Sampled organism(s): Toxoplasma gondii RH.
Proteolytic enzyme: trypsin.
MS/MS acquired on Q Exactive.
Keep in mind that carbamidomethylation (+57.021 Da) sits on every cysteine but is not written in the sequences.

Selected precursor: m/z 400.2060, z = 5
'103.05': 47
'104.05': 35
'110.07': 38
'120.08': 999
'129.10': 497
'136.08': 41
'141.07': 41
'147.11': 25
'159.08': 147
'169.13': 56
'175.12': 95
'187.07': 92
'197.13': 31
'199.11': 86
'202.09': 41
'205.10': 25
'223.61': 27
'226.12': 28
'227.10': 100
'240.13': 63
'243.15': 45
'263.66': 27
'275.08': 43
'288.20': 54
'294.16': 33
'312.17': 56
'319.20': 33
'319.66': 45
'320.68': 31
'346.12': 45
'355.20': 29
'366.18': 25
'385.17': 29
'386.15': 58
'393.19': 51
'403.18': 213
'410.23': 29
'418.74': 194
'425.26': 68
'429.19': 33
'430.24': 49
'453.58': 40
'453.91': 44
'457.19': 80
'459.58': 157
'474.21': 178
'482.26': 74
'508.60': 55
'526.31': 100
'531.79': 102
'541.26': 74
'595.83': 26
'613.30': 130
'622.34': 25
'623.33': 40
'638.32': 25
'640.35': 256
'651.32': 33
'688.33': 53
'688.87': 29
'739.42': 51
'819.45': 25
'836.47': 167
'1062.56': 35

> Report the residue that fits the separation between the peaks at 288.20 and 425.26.
The residue mass of histidine (H) is 137.06, which matches the gap of 137.06.

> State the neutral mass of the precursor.
1995.994 Da, calculated as (m/z − 1.00728) × 5.

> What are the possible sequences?
KNCAFGEKPEPVNTHLR
Confidence in the match: 0.99

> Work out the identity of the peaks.
175.12 y1+ +R
288.20 y2+ +L
425.26 y3+ +H
526.31 y4+ +T
263.66 y4++
640.35 y5+ +N
320.68 y5++
739.42 y6+ +V
836.47 y7+ +P
418.74 y7++
1062.56 y9+ +PE
531.79 y9++
595.83 y10++ +K
688.87 y12++ +GE
459.58 y12+++
508.60 y13+++ +F
243.15 b2+ +KN
403.18 b3+ +C
202.09 b3++
474.21 b4+ +A
622.34 y5-H2O+
623.33 y5-NH3+
312.17 y5-NH3++
819.45 y7-NH3+
410.23 y7-NH3++
226.12 b2-NH3+
385.17 b3-H2O+
386.15 b3-NH3+
457.19 b4-NH3+
159.08 int GE-CO
169.13 int PV-CO
187.07 int GE
197.13 int PV
199.11 int PE-CO
205.10 int FG
227.10 int PE
275.08 int NC
346.12 int NCA
355.20 int EKP
638.32 int PEPVNT
110.07 imm H
120.08 imm F

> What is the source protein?
40S ribosomal protein S15, putative (BN1205_034990, B9PSN8), residues 70 to 86.